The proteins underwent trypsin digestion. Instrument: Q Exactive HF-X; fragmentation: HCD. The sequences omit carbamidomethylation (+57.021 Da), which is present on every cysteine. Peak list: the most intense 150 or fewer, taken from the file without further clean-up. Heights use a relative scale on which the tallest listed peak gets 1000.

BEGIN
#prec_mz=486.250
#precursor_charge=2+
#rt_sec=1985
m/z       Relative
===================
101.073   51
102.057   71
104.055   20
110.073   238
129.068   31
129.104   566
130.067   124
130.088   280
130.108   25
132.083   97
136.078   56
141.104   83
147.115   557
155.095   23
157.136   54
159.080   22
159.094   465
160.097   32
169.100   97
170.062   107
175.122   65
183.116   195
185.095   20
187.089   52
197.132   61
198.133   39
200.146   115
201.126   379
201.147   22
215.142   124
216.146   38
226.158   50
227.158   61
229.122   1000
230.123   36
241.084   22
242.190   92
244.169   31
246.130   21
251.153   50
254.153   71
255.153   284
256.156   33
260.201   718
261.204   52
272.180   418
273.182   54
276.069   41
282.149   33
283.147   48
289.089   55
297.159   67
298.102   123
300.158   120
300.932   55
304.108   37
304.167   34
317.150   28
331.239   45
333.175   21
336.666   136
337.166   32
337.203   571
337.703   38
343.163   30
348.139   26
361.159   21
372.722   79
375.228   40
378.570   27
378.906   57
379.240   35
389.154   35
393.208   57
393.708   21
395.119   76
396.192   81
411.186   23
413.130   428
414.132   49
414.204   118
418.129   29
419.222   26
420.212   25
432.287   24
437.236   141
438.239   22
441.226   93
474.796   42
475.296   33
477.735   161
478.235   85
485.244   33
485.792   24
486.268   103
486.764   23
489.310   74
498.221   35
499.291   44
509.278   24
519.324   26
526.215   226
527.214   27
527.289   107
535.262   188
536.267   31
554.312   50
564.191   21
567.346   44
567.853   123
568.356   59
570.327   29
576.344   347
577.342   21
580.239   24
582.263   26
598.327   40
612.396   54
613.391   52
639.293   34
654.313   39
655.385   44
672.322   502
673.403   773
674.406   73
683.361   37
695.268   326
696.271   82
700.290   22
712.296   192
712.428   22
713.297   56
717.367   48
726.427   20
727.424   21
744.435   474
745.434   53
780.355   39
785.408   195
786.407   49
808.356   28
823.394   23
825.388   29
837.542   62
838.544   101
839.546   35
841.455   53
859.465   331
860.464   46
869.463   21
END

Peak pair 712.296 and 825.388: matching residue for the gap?
The gap comes to 113.092. The residue that fits is leucine or isoleucine (L/I), residue mass 113.084.

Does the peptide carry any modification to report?
No modification to report.

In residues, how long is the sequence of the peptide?
7 amino acid residues.

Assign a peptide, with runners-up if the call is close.
  WLHCDIK, almost certain

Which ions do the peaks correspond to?
110.073 = imm H, 129.104 = y1-18, 130.088 = y1-17, 130.108 = y1-18 13C, 147.115 = y1, 159.094 = imm W, 160.097 = imm W 13C, 242.190 = y2-18, 260.201 = y2, 261.204 = y2 13C, 272.180 = a2, 273.182 = a2 13C, 336.666 = y5^2, 337.166 = y5^2 13C, 375.228 = y3, 389.154 = int. CDI, 393.208 = y6^2, 393.708 = y6^2 13C, 411.186 = int. LHC, 413.130 = int. HCD, 414.132 = int. HCD 13C, 419.222 = b3-18, 437.236 = b3, 438.239 = b3 13C, 477.735 = precursor-17^2, 478.235 = precursor-17^2 13C, 526.215 = int. LHCD, 527.214 = int. LHCD 13C, 535.262 = y4, 536.267 = y4 13C, 654.313 = y5-18, 672.322 = y5, 712.296 = b5, 713.297 = b5 13C, 785.408 = y6, 786.407 = y6 13C, 825.388 = b6

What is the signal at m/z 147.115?
The peak at m/z 147.115 is y1: the last residue (K), charge 1+.

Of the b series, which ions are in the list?
b3, b5 and b6.

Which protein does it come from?
D-alanine aminotransferase (dat, A0A7Z8CYZ4, Carnobacterium divergens), residues 141 to 147 (shared; other genes: 1).

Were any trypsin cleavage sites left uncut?
No.